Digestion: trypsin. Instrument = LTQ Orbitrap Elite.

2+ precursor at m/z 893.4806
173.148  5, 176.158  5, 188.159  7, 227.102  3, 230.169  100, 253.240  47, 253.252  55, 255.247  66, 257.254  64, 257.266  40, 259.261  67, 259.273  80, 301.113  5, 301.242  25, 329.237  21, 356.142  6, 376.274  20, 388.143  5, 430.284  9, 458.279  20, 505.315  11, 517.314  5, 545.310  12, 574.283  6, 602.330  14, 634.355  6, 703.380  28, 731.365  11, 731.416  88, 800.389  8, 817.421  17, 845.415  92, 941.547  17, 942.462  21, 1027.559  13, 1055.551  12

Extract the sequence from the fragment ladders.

Taking the precursor at m/z 893.4806 with its charge of 2+, we get a neutral mass of 1784.947 Da.

Reading from the C-terminal end, the y series starts at water plus a proton (19.018):
y1 376.274: +357.256 = K(+229.16)
y2 505.315: +129.041 = E
y3 634.355: +129.040 = E
y4 731.416: +97.061 = P
y6 941.547: +210.131 = possibly L/I + P (order not shown)
Spacing between the final y ion and MH+: 844.41 = a gap that this step does not resolve

The b ions, taken from the N-terminus, build up from a proton (1.007):
b1 329.237: +328.230 = V with the terminal +229.16
b2 458.279: +129.042 = E
b3 545.310: +87.031 = S
b4 602.330: +57.020 = G
b5 731.365: +129.035 = E
b6 845.415: +114.050 = N
b7 942.462: +97.047 = P
b8 1055.551: +113.089 = L/I

The assignment is [TMT6plex]-VESGENPLPEEK[TMT6plex], and calculation gives its mass as 1784.956 Da. Note that the steps do not separate L from I.

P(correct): 99%
Peak annotations: whole tag = 230.169, b6+ = 845.415, y4+ = 731.416, a5+ = 703.380, a1+ = 301.242, b1+ = 329.237, b7+ = 942.462, b2+ = 458.279, y1+ = 376.274, y6+ = 941.547, a6+ = 817.421, b4+ = 602.330, a8+ = 1027.559, b8+ = 1055.551, b3+ = 545.310, b5+ = 731.365, y2+ = 505.315, a2+ = 430.284, int. PEE = 356.142, y3+ = 634.355, int. SGEN = 388.143, int. GEN = 301.113, a3+ = 517.314